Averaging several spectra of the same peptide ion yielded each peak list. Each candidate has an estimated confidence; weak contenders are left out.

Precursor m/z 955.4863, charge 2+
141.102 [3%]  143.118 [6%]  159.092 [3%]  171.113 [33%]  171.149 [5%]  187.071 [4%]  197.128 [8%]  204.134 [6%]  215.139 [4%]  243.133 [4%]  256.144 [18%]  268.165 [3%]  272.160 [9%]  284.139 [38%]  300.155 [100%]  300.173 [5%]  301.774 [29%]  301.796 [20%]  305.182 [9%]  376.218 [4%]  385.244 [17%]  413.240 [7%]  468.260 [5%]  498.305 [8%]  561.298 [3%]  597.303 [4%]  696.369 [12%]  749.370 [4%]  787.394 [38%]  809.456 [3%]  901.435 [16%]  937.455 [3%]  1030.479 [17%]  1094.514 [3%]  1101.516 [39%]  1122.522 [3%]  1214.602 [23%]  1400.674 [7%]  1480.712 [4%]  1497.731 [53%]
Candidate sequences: {"LGEIPWLAENPENAATGK": "confident, 99%"}
Calculated mass: 1908.9581 Da | Matched intensity: 85% | Cleavages seen: 13 of 17 | Species: Escherichia coli
Interpreted peaks: 204.134 y2; 305.182 y3; 376.218 y4; 561.298 y6; 787.394 y8; 901.435 y9; 1030.479 y10; 1101.516 y11; 1214.602 y12; 1400.674 y13; 1497.731 y14; 749.370 y14++; 171.113 b2; 300.155 b3; 413.240 b4; 696.369 b6; 809.456 b7; 1480.712 y14-NH3; 143.118 a2; 272.160 a3; 385.244 a4; 187.071 GE internal; 215.139 EI-CO internal; 243.133 EI internal; 256.144 PW-CO internal; 284.139 PW internal; 300.173 WL internal; 468.260 PWLA internal; 597.303 PWLAE internal; 159.092 immonium W

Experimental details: The material is from Escherichia coli. Tandem mass spectra were obtained by HCD.